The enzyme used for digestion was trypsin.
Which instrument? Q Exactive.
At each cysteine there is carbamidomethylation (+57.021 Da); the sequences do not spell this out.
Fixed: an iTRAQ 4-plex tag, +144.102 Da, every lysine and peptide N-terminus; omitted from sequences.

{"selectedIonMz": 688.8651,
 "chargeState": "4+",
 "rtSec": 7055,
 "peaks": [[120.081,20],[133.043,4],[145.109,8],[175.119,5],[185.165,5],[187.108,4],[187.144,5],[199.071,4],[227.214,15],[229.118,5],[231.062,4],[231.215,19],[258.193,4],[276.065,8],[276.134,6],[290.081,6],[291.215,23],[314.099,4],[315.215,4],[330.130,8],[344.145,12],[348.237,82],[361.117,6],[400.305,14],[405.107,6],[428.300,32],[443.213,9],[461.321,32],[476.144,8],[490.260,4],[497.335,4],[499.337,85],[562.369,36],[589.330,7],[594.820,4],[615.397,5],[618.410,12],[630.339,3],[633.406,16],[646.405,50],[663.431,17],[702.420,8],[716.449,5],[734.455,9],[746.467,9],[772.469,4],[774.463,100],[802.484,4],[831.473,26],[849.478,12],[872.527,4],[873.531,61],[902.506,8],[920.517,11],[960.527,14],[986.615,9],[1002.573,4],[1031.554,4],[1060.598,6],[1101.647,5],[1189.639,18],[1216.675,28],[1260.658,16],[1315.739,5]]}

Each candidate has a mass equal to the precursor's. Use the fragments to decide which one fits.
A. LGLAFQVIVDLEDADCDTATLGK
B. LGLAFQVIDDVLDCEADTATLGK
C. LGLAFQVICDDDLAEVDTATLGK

B fits best.

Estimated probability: 99%
What each peak is:
* 774.463 = b6
* 499.337 = b4
* 348.237 = y2
* 873.531 = b7
* 646.405 = b5
* 562.369 = y4
* 428.300 = b3
* 461.321 = y3
* 1216.675 = b10
* 831.473 = y7-H2O
* 291.215 = y1
* 120.081 = Imm-F
* 633.406 = y5
* 400.305 = a3
* 849.478 = y7
* 618.410 = a5
* 344.145 = int. IDD
* 920.517 = y8
* 746.467 = a6
* 734.455 = y6
* 986.615 = b8
* 443.213 = int. VIDD
* 902.506 = y8-H2O
* 330.130 = int. DDV
* 145.109 = cleaved tag
* 476.144 = int. DCEA
* 276.065 = int. DC
* 290.081 = int. CE
* 405.107 = int. DCE
* 276.134 = int. FQ
* 361.117 = int. CEA
* 716.449 = y6-H2O
* 1101.647 = b9
* 229.118 = int. ID
* 1315.739 = b11
* 615.397 = y5-H2O
* 1031.554 = y9-H2O
* 231.062 = int. DD
* 258.193 = b1
* 315.215 = b2
* 133.043 = Imm-C(cam)
Looks chimeric with: LKEGDEVEAVIVTVDR (3+), giving y1 175.119, y4 490.260, y5 589.330, y6 702.420, b6 960.527